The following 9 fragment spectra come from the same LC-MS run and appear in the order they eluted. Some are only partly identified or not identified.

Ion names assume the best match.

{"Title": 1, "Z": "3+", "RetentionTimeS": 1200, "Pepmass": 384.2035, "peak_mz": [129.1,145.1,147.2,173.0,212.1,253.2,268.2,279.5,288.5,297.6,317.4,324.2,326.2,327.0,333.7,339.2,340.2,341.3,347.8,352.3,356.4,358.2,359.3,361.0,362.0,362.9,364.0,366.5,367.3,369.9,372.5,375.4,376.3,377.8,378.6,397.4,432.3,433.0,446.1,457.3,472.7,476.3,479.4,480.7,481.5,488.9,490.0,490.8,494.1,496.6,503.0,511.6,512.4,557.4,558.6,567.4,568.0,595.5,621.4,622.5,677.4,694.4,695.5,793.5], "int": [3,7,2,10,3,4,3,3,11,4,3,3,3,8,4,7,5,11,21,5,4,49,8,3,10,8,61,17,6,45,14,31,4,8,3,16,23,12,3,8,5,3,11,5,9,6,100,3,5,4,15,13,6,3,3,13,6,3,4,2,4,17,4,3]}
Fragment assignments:
ion	m/z
y1 +K	147.2
y3 +PN	358.2
y4 +V	457.3
y6(2+) +RH	375.4
y7(2+) +I	432.3
y8(2+) +D	490.0
y8(3+)	327.0
b1 +[Carbamyl]-E	173.0
b4 +DIR	557.4
b5 +H	694.4
b5(2+)	347.8
b6 +V	793.5
b6(2+)	397.4
b8(2+) +PN	503.0
y3-NH3	341.3
a1	145.1
y3 isotope	359.3
b5 isotope	695.5
Call: [Carbamyl]-EDIRHVPNK
Certainty: probable
Other candidates: -
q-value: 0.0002
Species: Bacillus subtilis
Stretches of unproven order: P7-N8

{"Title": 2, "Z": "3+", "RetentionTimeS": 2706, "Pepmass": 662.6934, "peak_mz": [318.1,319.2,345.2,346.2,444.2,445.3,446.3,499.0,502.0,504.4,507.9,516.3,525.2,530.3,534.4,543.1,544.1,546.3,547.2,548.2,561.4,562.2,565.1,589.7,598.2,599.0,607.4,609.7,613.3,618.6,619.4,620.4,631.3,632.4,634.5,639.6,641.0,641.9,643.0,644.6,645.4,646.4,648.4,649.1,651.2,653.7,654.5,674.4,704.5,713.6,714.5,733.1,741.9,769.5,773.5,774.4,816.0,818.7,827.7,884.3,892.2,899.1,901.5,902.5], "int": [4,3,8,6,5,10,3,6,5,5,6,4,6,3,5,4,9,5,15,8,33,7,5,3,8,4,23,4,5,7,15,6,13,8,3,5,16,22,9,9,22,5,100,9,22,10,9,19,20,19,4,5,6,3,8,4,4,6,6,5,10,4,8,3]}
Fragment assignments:
ion	m/z
y4	504.4
y5 +G	561.4
y6 +L	674.4
y7 +V	773.5
y8 +Q	901.5
y10(2+) +SA	530.3
y16(2+)	816.0
b8	769.5
b13(2+)	607.4
b15(2+) +VL	713.6
b16(2+) +G	741.9
b18(2+) +K[Carbamyl]E	892.2
b15-H2O(2+)	704.5
y5 isotope	562.2
y7 isotope	774.4
y8 isotope	902.5
Call: GGQLVRSAGTSAQVLGK[Carbamyl]EGK
Certainty: probable
Other candidates: -
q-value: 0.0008
Species: Bacillus subtilis
Stretches of unproven order: G1-L4, V5-A8, G9-T10, S11-A12, K17-E18, G19-K20

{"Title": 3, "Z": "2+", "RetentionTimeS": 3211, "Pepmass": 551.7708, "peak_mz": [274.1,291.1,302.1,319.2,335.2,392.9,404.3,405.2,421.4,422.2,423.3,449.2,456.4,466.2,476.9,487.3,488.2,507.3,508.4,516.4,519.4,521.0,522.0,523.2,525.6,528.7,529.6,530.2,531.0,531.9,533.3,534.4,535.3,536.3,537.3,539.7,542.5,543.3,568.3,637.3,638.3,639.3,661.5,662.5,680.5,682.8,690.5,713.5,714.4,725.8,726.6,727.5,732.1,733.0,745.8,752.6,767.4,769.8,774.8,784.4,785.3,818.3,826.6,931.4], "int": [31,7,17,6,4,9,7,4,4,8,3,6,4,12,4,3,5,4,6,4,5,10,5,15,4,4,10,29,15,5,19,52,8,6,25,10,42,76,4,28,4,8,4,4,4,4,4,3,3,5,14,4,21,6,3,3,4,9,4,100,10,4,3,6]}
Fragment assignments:
ion	m/z
y3 +GMK	335.2
y4 +S	422.2
y5 +T	523.2
y6 +N	637.3
y7 +F	784.4
y7(2+)	392.9
y8 +F	931.4
b3 +K[Carbamyl]FF	466.2
y7-NH3	767.4
b2-NH3	302.1
b3-NH3	449.2
a2	291.1
precursor-H2O(2+)	542.5
y6 isotope	638.3
y7 isotope	785.3
Call: K[Carbamyl]FFNTSGMK
Certainty: possible
Other candidates: [Carbamyl]-KFFNTSGMK (unlikely)
Species: Bacillus subtilis

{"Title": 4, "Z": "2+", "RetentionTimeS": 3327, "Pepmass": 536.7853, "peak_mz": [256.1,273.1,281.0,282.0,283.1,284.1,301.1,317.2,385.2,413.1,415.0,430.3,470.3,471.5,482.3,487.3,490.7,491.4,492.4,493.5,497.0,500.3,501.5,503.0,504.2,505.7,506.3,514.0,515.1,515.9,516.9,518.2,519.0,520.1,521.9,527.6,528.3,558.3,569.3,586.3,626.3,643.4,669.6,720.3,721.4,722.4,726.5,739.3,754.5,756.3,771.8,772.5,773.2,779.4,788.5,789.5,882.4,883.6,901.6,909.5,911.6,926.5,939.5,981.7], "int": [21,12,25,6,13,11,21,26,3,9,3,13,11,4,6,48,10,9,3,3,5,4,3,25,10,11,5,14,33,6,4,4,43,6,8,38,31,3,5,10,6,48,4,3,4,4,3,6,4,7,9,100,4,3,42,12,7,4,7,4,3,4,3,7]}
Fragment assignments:
ion	m/z
y3 +GIK	317.2
y7	643.4
y8 +E	772.5
y9 +E	901.6
b2 +[Carbamidomethyl]-NE	301.1
b7	756.3
b9 +GI	926.5
y8-H2O	754.5
b2-H2O	283.1
b3-NH3	413.1
b7-NH3	739.3
b9-NH3	909.5
a2	273.1
y4 or b3	430.3
b4-NH3 or y5-NH3	470.3
y5 or b4	487.3
y6 or b5	586.3
precursor-H2O(2+)	527.6
Call: [Carbamidomethyl]-NEEGVGIGIK
Certainty: likely
Other candidates: -

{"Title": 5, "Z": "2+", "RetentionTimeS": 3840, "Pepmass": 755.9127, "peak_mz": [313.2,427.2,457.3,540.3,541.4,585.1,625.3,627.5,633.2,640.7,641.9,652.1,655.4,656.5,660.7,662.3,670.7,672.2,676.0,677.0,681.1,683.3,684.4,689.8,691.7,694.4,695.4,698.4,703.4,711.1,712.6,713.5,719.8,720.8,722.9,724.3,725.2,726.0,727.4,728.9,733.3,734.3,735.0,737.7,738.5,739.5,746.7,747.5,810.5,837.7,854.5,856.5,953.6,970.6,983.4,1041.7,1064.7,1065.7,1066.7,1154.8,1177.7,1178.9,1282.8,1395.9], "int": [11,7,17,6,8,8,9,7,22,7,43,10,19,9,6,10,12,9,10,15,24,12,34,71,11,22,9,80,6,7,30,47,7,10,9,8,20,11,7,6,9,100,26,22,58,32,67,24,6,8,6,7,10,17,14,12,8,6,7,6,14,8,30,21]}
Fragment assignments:
ion	m/z
y5	541.4
y6 +N	655.4
y9 +NTK[Carbamyl]	1041.7
b7	856.5
b8 +N	970.6
b10 +PS	1154.8
b11 +K	1282.8
b12 +L	1395.9
b12(2+)	698.4
y4-NH3	427.2
b8-NH3	953.6
a3	313.2
precursor-H2O(2+)	746.7
y6 isotope	656.5
Call: LNLENTK[Carbamyl]NPSKLP
Certainty: possible
Other candidates: [Carbamyl]-LNLENTKNPSKLP (unlikely)

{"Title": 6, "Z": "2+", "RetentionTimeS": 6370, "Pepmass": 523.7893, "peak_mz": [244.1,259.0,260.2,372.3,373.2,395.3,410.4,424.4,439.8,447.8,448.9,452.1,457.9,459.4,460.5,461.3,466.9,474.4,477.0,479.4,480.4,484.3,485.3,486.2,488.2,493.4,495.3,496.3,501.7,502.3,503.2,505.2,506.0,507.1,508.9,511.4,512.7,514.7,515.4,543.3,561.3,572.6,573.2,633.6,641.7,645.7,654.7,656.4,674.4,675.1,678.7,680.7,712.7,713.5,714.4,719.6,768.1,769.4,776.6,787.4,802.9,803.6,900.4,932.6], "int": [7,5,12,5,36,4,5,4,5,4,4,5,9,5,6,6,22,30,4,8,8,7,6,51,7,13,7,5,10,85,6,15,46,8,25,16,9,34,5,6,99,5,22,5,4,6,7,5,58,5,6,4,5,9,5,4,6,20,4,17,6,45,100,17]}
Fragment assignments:
ion	m/z
y2 +IK	260.2
y4 +TL	474.4
y5 +S	561.3
y6 +I	674.4
y7 +E	803.6
y8 +E	932.6
y8(2+)	466.9
b2 +[Carbamyl]-AE	244.1
b3 +E	373.2
b4 +I	486.2
b5 +S	573.2
b7 +TL	787.4
b8 +I	900.4
y5-H2O	543.3
y8-H2O(2+)	457.9
b7-H2O	769.4
precursor-H2O(2+)	514.7
Call: [Carbamyl]-AEEISTLIK
Certainty: probable
Other candidates: -
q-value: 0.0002
Species: Bacillus subtilis
Stretches of unproven order: T6-L7

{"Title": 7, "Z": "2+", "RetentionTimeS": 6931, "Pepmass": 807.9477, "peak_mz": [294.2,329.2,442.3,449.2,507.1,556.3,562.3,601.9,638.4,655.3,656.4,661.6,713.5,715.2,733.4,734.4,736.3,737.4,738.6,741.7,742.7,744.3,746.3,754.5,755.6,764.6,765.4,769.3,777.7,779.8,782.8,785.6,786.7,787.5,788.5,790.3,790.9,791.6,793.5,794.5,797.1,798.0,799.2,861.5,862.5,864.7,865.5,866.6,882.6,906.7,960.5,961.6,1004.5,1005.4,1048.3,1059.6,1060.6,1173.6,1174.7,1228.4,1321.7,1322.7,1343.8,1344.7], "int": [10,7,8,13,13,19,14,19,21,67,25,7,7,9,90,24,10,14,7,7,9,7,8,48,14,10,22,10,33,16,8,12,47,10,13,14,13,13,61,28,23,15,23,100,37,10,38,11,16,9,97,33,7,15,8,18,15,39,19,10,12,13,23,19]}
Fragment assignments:
ion	m/z
y2 +FK	294.2
y6	733.4
y8 +GA	861.5
y9 +V	960.5
y10 +V	1059.6
y11 +N	1173.6
y13 +GI	1343.8
b3 +[Carbamidomethyl]-TLG	329.2
b4 +I	442.3
b5 +N	556.3
b6 +V	655.3
b7 +V	754.5
b9 +GA	882.6
b13	1321.7
b6-NH3	638.4
b7-NH3	737.4
b8-H2O	793.5
b9-NH3	865.5
precursor-H2O(2+)	799.2
b6 isotope	656.4
y6 isotope	734.4
b7-NH3 isotope	738.6
b7 isotope	755.6
y8 isotope	862.5
b9-NH3 isotope	866.6
y9 isotope	961.6
y10 isotope	1060.6
y11 isotope	1174.7
y13 isotope	1344.7
Call: [Carbamidomethyl]-TLGINVVGAPENVFK
Certainty: likely
Other candidates: -

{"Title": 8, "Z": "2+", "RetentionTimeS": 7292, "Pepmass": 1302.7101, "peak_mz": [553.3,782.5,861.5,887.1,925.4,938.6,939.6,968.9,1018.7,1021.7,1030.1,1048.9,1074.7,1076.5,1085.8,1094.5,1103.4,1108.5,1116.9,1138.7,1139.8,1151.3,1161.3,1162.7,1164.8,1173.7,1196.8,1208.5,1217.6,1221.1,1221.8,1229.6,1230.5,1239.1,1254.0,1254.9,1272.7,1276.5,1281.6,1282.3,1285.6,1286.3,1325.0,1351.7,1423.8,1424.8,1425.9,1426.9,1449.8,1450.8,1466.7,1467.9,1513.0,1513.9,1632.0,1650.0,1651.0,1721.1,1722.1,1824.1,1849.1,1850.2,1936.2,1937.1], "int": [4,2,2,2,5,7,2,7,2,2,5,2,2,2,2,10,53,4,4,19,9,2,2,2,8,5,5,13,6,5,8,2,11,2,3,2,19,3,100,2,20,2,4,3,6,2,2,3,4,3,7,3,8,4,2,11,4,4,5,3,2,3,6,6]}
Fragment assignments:
ion	m/z
y7	782.5
y8 +R	938.6
y10 +TV	1138.7
y11 +D	1254.0
y12 +A	1325.0
y13 +T	1425.9
y14 +S	1513.0
y15 +H	1650.0
y16 +A	1721.1
y18 +GA	1849.1
y19 +S	1936.2
y22(2+) +GLV	1103.4
b15	1351.7
b16 +D	1466.7
y15-H2O	1632.0
y22-H2O(2+) or y22-NH3(2+)	1094.5
y8 isotope	939.6
y10 isotope	1139.8
y11 isotope	1254.9
y13 isotope	1426.9
y14 isotope	1513.9
y15 isotope	1651.0
y18 isotope	1850.2
y19 isotope	1937.1
Call: [Carbamyl]-GLADGLVSGAAHSTADTVRPALQIIK
Certainty: possible
Other candidates: -

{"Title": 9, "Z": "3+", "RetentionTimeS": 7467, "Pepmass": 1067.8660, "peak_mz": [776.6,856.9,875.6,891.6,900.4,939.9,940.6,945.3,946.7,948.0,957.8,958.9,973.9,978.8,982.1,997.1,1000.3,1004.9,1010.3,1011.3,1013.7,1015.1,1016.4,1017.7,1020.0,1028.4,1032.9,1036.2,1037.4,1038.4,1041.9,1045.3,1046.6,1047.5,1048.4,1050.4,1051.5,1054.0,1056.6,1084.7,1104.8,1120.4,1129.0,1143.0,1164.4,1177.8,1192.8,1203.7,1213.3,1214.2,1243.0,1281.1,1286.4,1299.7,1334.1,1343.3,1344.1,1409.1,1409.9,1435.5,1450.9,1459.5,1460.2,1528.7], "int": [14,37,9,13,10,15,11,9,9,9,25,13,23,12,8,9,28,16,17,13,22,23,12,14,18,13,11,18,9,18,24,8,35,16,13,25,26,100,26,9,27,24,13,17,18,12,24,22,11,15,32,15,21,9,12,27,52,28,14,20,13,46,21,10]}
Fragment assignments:
ion	m/z
y9	875.6
y10 +A	946.7
y11 +A	1017.7
y13 +VS	1203.7
y17(2+)	856.9
y24(2+)	1243.0
y25(2+) +S	1286.4
y26(2+) +N	1343.3
y28(2+) +TM	1459.5
b17(2+)	1000.3
b27(2+)	1435.5
b8-H2O	900.4
Call: [Carbamyl]-LQTMNSTVEQLSDRSQHVSAAVSGIADVSK
Certainty: likely
Other candidates: -

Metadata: Organism: Bacillus subtilis subsp. subtilis str. 168. The proteins underwent trypsin digestion. Fragmentation was done with CID. Expect fragment mass errors of up to 0.5 m/z.